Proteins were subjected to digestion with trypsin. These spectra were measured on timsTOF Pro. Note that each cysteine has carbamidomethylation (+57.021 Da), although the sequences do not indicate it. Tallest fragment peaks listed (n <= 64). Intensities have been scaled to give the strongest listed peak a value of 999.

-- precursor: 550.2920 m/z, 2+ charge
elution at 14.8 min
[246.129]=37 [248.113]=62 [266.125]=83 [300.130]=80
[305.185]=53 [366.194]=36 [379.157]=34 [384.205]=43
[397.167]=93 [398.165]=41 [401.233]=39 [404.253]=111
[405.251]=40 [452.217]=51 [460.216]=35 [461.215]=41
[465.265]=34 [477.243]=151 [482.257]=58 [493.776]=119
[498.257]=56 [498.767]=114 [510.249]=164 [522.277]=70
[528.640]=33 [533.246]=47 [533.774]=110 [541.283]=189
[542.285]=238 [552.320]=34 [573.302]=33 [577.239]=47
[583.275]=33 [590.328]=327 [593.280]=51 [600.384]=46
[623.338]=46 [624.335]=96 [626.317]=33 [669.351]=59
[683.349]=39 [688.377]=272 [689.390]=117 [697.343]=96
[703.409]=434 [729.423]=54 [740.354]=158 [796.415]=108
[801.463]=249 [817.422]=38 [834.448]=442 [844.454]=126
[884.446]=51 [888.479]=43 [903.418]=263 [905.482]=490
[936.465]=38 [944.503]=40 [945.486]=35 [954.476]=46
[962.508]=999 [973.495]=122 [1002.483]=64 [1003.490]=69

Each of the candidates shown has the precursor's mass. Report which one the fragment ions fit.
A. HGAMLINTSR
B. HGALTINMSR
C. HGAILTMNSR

Candidate A, HGAMLINTSR. A count of matched b and y ions gives 10 for A, 4 for B and 4 for C.

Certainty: very high, 99%
Fragment matches: 477.24 -> y4+, 590.33 -> y5+, 703.41 -> y6+, 834.45 -> y7+, 905.48 -> y8+, 962.51 -> y9+, 266.13 -> b3+, 397.17 -> b4+, 510.25 -> b5+, 623.34 -> b6+, 460.22 -> y4-NH3+, 573.30 -> y5-NH3+, 817.42 -> y7-NH3+, 944.50 -> y9-H2O+, 945.49 -> y9-NH3+, 248.11 -> b3-H2O+, 379.16 -> b4-H2O+, 482.26 -> a5+, 541.28 -> parent-H2O++